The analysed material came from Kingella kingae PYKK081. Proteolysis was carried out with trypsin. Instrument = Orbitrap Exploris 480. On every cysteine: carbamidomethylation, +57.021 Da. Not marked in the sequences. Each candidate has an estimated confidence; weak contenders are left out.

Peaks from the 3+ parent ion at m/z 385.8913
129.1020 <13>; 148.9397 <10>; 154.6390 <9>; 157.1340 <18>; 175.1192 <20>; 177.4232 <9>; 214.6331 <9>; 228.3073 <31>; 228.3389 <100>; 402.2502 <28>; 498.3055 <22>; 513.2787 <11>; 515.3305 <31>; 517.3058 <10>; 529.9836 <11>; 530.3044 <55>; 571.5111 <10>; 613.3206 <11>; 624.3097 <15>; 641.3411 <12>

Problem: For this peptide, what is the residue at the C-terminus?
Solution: R (arginine).

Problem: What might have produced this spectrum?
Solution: RLDIQQNLR, probability 99%

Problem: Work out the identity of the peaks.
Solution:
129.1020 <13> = ?; 148.9397 <10> = ?; 154.6390 <9> = ?; 157.1340 <18> = ?; 175.1192 <20> = y1; 177.4232 <9> = ?; 214.6331 <9> = ?; 228.3073 <31> = ?; 228.3389 <100> = ?; 402.2502 <28> = y3; 498.3055 <22> = b4; 513.2787 <11> = y4-NH3; 515.3305 <31> = ?; 517.3058 <10> = ?; 529.9836 <11> = ?; 530.3044 <55> = y4; 571.5111 <10> = ?; 613.3206 <11> = ?; 624.3097 <15> = ?; 641.3411 <12> = y5-NH3

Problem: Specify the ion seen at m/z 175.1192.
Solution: The peak at m/z 175.1192 is the ion y1, which here means the last residue (R), charge 1+.

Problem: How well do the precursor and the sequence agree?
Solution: Taking 385.8913 as the calculated m/z, the error equals +0.1 ppm.

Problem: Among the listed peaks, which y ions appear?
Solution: y1, y3 and y4.